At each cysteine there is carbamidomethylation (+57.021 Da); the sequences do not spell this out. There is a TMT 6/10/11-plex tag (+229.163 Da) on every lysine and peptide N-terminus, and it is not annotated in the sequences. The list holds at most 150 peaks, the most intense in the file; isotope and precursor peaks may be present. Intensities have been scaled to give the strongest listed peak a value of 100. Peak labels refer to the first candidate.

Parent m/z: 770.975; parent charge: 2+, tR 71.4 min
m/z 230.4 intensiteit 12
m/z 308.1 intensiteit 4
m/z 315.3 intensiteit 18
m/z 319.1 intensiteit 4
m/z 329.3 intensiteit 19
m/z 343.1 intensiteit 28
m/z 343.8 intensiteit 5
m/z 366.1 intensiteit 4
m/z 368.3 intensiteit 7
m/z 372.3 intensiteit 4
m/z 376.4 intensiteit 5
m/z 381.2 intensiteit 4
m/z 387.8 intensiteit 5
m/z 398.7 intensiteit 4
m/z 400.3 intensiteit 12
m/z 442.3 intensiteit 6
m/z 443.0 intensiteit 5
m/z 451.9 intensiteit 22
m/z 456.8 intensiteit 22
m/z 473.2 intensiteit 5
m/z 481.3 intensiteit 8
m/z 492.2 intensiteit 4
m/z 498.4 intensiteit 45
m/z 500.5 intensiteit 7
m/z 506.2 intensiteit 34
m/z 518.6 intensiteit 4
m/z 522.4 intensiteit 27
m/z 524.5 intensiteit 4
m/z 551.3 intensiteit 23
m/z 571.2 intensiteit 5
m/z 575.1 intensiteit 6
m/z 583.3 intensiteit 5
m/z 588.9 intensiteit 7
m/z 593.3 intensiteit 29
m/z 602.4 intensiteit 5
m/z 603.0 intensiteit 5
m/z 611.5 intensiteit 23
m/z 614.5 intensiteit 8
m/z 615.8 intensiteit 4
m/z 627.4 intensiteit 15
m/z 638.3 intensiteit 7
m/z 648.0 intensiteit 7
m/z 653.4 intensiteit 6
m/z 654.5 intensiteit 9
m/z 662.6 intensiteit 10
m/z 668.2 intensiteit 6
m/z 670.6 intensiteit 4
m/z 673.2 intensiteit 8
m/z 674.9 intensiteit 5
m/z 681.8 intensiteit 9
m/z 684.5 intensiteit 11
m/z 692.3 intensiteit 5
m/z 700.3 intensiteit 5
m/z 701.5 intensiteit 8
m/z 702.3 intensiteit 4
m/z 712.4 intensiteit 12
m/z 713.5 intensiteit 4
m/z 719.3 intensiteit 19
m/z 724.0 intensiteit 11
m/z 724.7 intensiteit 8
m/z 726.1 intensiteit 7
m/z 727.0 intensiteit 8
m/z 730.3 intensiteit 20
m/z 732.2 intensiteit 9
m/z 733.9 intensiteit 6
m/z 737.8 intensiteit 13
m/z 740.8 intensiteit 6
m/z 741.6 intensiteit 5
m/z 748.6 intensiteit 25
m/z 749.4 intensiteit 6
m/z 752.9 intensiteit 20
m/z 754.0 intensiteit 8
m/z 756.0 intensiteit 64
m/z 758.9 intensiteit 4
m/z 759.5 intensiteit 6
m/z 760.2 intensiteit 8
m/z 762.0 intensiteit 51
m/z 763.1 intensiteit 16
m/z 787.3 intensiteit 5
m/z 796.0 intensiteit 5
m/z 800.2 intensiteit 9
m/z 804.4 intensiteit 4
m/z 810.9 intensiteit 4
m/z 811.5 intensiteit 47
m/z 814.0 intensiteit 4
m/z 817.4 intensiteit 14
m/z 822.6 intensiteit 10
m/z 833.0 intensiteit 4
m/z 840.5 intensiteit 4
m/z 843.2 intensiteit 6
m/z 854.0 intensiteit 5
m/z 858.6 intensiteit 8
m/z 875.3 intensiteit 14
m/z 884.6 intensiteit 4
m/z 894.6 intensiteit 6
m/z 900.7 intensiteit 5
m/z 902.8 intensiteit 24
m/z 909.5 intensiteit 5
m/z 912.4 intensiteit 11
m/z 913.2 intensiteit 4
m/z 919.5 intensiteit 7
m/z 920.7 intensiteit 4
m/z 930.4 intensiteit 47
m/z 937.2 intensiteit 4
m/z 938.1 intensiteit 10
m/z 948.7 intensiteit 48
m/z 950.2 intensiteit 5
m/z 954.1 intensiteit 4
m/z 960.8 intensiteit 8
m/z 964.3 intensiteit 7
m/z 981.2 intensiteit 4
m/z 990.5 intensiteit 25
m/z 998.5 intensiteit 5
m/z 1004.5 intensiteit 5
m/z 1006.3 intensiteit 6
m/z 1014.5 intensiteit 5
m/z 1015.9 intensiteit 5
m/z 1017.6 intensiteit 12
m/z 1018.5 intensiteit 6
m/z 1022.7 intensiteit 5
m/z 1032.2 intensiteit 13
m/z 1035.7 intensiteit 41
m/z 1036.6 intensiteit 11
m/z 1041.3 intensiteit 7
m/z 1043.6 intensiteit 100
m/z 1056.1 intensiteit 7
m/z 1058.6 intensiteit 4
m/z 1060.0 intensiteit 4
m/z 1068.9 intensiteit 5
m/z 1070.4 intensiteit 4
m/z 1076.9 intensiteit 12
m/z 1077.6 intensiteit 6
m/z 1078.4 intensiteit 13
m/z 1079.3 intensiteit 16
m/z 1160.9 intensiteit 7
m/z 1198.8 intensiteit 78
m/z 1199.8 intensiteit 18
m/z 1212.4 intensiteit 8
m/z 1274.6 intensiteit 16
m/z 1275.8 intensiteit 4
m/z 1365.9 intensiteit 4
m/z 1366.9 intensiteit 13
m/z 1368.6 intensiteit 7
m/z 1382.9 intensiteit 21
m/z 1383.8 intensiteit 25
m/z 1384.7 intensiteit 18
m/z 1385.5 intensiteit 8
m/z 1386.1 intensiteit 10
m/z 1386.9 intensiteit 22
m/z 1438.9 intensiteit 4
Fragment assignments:
| m/z | ion |
|---|---|
| 315.3 | a1 |
| 343.1 | b1 |
| 481.3 | y4-NH3 |
| 498.4 | y4 |
| 506.2 | b2 |
| 593.3 | b3 |
| 611.5 | y5 |
| 712.4 | b4-H2O |
| 713.5 | b4-H2O isotope |
| 730.3 | b4 |
| 762.0 | parent-H2O++ |
| 811.5 | y7 |
| 817.4 | b5 |
| 912.4 | b6-H2O |
| 913.2 | b6-H2O isotope |
| 930.4 | b6 |
| 948.7 | y8 |
| 1017.6 | y9-H2O |
| 1018.5 | y9-H2O isotope |
| 1035.7 | y9 |
| 1036.6 | y9 isotope |
| 1043.6 | b7 |
| 1198.8 | y10 |
| 1199.8 | y10 isotope |
| 1366.9 | b10 |
Candidate peptides:
* IYSHSLLPIIR	99%
Molecular formula: C70[13C]4H122N17[15N]O17
Calculated monoisotopic mass: 1539.9340 Da
Matched intensity: 39%
Source protein: Trifunctional purine biosynthetic protein adenosine-3 (Gart, Q64737)
Position in protein: 661-671
Precursor neutral mass: 1539.935 Da

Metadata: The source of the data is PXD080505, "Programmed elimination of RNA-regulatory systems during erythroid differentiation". The study covers Homo sapiens and Mus musculus. Sample conditions: material: sorted blood reticulocytes; method: TMT multiplexed, SPS-MS3 with FAIMS; fraction: BPRP fraction 09. The proteins were cleaved with trypsin. The peptide ions were fragmented by CID. MS2 resolution: low (0.5 m/z tolerance).